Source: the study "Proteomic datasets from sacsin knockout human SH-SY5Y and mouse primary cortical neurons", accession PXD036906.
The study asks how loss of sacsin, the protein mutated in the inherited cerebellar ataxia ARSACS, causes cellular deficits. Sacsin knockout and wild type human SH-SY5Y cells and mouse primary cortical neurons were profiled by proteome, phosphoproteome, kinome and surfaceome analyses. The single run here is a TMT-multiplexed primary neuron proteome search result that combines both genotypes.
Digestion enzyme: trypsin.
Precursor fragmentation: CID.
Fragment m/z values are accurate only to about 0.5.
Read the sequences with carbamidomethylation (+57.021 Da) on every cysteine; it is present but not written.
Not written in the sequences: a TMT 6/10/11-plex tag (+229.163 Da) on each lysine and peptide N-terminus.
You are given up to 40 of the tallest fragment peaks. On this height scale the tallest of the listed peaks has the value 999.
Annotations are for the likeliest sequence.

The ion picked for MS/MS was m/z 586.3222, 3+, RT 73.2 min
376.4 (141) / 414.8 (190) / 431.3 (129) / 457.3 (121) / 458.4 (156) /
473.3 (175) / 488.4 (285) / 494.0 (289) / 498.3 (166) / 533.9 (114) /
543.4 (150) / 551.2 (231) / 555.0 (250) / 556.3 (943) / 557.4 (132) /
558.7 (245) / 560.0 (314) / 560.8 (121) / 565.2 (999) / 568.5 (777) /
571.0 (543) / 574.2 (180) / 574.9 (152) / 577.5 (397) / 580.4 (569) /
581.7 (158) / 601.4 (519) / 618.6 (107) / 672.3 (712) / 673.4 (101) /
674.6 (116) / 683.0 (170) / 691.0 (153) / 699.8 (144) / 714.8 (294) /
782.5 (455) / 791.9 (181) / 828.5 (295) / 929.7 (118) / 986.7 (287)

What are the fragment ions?
y8²⁺ (414.8); b2 (457.3); y9²⁺ (488.4); b7²⁺ (494.0); y4 (498.3); b8²⁺ (543.4); b3 (556.3); b3+i (557.4); precursor-H2O³⁺ (580.4); y11²⁺ (601.4); y6 (672.3); y6+i (673.4); b5 (782.5); b13²⁺ (791.9); y8 (828.5); b7 (986.7)

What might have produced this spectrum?
NLVPEFGVSSSHVR (99%)